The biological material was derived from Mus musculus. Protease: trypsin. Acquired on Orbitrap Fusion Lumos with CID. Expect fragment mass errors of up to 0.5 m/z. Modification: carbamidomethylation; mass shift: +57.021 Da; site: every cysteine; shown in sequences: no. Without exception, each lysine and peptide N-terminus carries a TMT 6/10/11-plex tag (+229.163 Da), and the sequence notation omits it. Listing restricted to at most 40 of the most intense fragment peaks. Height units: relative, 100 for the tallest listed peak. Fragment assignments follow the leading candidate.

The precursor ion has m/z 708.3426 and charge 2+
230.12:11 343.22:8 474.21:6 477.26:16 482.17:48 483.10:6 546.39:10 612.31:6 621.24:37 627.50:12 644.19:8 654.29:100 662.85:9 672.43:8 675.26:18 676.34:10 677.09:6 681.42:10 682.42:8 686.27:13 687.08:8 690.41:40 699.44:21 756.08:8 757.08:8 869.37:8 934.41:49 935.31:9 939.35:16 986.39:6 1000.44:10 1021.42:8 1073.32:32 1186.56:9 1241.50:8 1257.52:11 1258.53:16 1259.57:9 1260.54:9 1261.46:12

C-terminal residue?
That is arginine (R).

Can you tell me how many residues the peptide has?
10 residues long.

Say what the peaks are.
y4 (482.17), y6 (757.08), y8 (986.39), y9 (1073.32), b1 (343.22), b6 (934.41), b7 (1021.42), b9 (1241.50), precursor-H2O++ (699.44), y4 13C (483.10), b6 13C (935.31)

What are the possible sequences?
LSTQCDSYGR (99%)

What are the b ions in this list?
b1, b6, b7 and b9.

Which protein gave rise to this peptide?
Laminin subunit gamma-1 (Lamc1, P02468), residues 404 to 413.